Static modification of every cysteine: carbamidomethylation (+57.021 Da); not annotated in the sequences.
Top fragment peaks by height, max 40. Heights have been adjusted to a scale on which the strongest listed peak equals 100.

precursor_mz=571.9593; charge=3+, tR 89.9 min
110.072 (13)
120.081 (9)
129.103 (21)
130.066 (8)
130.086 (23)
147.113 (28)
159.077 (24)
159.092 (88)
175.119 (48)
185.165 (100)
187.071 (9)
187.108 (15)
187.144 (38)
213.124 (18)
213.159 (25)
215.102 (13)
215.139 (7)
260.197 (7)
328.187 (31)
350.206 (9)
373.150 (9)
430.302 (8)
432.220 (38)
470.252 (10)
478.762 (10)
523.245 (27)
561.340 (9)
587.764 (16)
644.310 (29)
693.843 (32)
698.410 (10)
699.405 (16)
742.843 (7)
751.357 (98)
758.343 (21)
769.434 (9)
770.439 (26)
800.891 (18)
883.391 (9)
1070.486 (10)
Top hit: IVDVLEMRPNDAADR
Reliability: 0.99
Mods: none; Calculated mass: 1712.8516 Da; Backbone bonds with an ion: 9 of 14; From protein: Carbonic anhydrase 1 (CAH1, P20507); Protein's organism: Chlamydomonas reinhardtii; Order taken from the database: M7-R8, P9-D11, A12-D14
Marked peaks: 159.077 (int DA-28); 175.119 (y1); 185.165 (a2); 187.071 (int DA); 187.108 (int VD-28); 213.159 (b2); 215.102 (int VD); 328.187 (b3); 432.220 (y4); 470.252 (b8-17^2); 478.762 (b8^2); 523.245 (y9^2); 587.764 (y10^2); 644.310 (y11^2); 693.843 (y12^2); 742.843 (y13-17^2); 751.357 (y13^2); 758.343 (y7); 800.891 (y14^2)

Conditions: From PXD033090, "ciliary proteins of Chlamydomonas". The sample was taken from Chlamydomonas reinhardtii. Digested with trypsin. Run on Q Exactive HF, fragmented with HCD.